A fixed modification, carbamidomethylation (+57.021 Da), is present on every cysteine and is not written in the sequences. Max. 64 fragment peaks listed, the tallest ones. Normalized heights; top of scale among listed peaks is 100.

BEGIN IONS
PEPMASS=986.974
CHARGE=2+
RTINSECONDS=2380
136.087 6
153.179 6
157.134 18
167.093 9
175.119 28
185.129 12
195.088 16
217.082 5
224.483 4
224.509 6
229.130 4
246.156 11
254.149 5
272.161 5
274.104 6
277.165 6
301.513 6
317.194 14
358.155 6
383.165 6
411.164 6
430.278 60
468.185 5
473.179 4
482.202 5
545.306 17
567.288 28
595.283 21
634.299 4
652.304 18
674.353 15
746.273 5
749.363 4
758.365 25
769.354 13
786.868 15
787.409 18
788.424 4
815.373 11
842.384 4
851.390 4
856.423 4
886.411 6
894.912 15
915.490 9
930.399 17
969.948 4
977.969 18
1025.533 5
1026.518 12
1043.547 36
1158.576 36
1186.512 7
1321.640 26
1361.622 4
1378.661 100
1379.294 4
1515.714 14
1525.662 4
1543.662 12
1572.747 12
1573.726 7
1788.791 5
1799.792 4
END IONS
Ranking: {"AISEGHGYDQQLEDLAAR": "99%"}
PTMs: none
Molecular formula: C83H129N25O31
Theoretical neutral mass: 1971.9286 Da
Matched intensity: 85%
Bond coverage: 16 of 17
Protein match: Transaldolase (tal, A0ABY6I3E7)
Residues: 52-69
Protein's organism: Streptomyces peucetius
Precursor neutral mass: 1971.933 Da
Residues the ladder does not order: A1-I2
Labelled peaks:
- 157.134: a2
- 167.093: int. GH-CO
- 175.119: y1
- 185.129: b2
- 195.088: int. GH
- 217.082: int. SE
- 229.130: y2-NH3
- 246.156: y2
- 254.149: b3-H2O
- 272.161: b3
- 274.104: int. SEG
- 317.194: y3
- 411.164: int. SEGH
- 430.278: y4
- 473.179: int. HGYD
- 545.306: y5
- 567.288: a6
- 595.283: b6
- 634.299: b7-H2O
- 652.304: b7
- 674.353: y6
- 749.363: y13-H2O(2+)
- 758.365: y13(2+)
- 786.868: y14(2+)
- 815.373: b8
- 842.384: y15-H2O(2+)
- 851.390: y15(2+)
- 894.912: y16(2+)
- 915.490: y8
- 930.399: b9
- 977.969: prec-H2O(2+)
- 1025.533: y9-H2O
- 1026.518: y9-NH3
- 1043.547: y9
- 1158.576: y10
- 1186.512: b11
- 1321.640: y11
- 1361.622: y12-NH3
- 1378.661: y12
- 1515.714: y13
- 1525.662: b14-H2O
- 1543.662: b14
- 1572.747: y14

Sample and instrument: Organism: Streptomyces peucetius subsp. caesius. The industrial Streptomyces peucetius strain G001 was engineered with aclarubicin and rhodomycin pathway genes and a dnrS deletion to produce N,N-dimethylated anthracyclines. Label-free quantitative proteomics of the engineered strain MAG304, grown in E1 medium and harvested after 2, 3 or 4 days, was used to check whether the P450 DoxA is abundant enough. Protease for the digest: trypsin. The instrument was Q Exactive HF, and the fragmentation method was HCD.